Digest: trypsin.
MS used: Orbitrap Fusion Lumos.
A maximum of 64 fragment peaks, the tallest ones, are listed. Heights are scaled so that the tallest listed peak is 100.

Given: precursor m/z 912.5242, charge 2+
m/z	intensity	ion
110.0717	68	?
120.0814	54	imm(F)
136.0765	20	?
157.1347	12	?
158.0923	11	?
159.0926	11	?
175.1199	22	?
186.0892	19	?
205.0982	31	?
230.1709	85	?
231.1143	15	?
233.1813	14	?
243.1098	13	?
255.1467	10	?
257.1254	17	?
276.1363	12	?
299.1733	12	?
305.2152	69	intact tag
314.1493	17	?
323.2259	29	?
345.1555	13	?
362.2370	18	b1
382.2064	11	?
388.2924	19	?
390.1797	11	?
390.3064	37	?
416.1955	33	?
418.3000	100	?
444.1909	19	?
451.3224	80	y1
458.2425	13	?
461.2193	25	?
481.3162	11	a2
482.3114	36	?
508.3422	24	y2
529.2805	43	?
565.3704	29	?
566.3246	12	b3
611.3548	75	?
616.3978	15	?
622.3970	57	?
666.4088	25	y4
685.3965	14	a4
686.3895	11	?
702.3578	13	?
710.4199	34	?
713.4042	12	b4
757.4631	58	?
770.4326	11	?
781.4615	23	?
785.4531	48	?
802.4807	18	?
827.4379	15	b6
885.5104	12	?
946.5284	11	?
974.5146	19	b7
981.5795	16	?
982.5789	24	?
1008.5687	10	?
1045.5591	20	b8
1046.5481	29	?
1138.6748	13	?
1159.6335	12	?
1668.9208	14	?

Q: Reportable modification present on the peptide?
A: Yes. Reportable: a TMTpro tag on the N-terminus and a TMTpro tag on K13.

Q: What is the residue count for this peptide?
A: Residues: 13.

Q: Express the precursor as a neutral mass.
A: A neutral mass of 1823.034 Da follows from (m/z − 1.00728) × 2.

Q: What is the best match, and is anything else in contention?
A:
* (+304.21)-GFGFGGFAISAGK(+304.21) [confident]

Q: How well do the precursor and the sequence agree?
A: With a calculated m/z of 912.5186, the error comes to +6.1 ppm.

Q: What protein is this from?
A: ATP-dependent RNA helicase DDX42 (Ddx42, Q810A7), residues 13 to 25.